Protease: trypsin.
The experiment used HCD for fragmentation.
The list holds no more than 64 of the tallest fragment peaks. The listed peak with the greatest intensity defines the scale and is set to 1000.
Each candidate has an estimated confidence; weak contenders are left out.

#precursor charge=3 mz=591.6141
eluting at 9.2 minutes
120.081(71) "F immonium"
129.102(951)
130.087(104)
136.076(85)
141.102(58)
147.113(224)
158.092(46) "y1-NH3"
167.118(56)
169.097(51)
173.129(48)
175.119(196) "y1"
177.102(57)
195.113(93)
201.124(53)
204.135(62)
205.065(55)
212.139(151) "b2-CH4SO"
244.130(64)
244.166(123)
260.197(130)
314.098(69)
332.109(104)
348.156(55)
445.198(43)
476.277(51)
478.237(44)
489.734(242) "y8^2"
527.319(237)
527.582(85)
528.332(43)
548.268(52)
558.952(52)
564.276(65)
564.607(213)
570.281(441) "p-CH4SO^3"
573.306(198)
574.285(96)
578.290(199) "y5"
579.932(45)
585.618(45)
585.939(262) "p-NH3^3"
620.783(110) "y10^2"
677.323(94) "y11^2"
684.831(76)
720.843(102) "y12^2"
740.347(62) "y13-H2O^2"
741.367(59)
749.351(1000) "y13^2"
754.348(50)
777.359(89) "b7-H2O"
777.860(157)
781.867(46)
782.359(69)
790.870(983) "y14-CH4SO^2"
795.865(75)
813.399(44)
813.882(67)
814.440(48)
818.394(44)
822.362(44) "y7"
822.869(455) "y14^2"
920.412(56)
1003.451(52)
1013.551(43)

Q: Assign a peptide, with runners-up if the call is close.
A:
  KM[Oxidation]GSIFDREDQTSSR - 99%

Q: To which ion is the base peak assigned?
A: m/z 749.351 represents y13^2, namely the last 13 residues (GSIFDREDQTSSR), charge 2+.